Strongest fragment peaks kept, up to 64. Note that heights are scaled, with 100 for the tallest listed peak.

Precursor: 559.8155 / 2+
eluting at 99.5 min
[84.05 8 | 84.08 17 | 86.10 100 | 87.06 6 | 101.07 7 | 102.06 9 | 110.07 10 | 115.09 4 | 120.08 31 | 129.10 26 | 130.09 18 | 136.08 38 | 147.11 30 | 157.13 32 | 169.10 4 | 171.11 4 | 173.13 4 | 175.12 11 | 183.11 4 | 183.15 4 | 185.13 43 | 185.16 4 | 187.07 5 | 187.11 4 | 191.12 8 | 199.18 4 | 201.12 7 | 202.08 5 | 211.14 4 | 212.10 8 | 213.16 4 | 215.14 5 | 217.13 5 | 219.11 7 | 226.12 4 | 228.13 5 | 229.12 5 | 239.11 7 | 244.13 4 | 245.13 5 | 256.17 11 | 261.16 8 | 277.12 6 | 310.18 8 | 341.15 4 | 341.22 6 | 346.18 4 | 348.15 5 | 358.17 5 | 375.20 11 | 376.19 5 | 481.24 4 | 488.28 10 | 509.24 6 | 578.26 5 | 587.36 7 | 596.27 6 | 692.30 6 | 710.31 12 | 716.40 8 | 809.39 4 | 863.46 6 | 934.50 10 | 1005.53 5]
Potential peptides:
  IAAFEVLNNK | very high
Mods: none | Calculated monoisotopic mass: 1117.6132 Da | Precursor mass error: +2.9 ppm | Explained intensity: 69% | Bond coverage: 9 of 9 | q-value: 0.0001 | From protein: Myosin IA (hum-5, G5ECZ0) | Position in protein: 809-818 | Taxon: Caenorhabditis elegans | Observed mass: 1117.616 Da | Order not shown by the fragments: none
Peak identities:
84.05  imm(E-H2O)
84.08  imm(K-NH3)
86.10  imm(L/I)
87.06  imm(N)
102.06  imm(E)
120.08  imm(F)
129.10  y1-H2O
130.09  y1-NH3
147.11  y1
157.13  a2
185.13  b2
185.16  internal VL-CO
191.12  internal AF-CO
201.12  internal EV-CO
213.16  internal VL
219.11  internal AF
228.13  internal LN
229.12  internal EV
244.13  y2-NH3
256.17  b3
261.16  y2
277.12  internal FE
348.15  internal AFE
358.17  y3-NH3
375.20  y3
376.19  internal FEV
488.28  y4
587.36  y5
716.40  y6
863.46  y7
934.50  y8
1005.53  y9

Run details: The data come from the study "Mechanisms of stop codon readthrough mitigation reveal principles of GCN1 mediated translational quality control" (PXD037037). The study's record names Caenorhabditis elegans and Homo sapiens. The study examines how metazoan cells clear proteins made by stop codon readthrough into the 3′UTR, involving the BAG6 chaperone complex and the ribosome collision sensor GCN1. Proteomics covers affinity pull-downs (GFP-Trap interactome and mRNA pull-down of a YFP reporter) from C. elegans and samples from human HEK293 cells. The protease used was trypsin. These are HCD spectra acquired on Q Exactive HF.